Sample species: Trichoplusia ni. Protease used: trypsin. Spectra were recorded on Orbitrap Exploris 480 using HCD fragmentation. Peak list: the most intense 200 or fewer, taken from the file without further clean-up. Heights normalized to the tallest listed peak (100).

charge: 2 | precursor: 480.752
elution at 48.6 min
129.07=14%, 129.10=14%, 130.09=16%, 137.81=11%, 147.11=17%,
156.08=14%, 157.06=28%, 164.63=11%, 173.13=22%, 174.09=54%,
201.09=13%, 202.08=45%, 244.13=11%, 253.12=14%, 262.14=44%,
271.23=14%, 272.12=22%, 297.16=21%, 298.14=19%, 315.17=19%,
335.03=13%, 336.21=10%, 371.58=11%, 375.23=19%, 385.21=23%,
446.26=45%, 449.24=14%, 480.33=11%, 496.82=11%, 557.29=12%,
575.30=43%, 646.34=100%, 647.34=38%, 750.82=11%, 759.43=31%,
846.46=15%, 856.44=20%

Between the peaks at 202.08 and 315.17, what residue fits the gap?
The gap equals 113.09 and corresponds to leucine or isoleucine (L/I), which has a residue mass of 113.08.

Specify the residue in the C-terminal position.
Lysine, K.

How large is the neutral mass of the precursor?
Take the m/z, subtract 1.00728, multiply what remains by 2, and you get 959.489 Da.

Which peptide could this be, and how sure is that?
1. NSLAEALDK (confidence 99%)

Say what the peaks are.
m/z 646.34: y6
m/z 174.09: a2
m/z 446.26: y4
m/z 202.08: b2
m/z 262.14: y2
m/z 575.30: y5
m/z 647.34: y6 M+1
m/z 759.43: y7
m/z 385.21: internal-LAEA
m/z 272.12: internal-AEA
m/z 297.16: b3-H2O
m/z 375.23: y3
m/z 315.17: b3
m/z 298.14: b3-NH3
m/z 147.11: y1
m/z 130.09: y1-NH3
m/z 846.46: y8
m/z 129.10: y1-H2O
m/z 201.09: internal-AE
m/z 557.29: y5-H2O
m/z 244.13: y2-H2O

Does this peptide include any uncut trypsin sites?
No missed sites.

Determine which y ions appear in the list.
y1, y2, y3, y4, y5, y6, y7 and y8.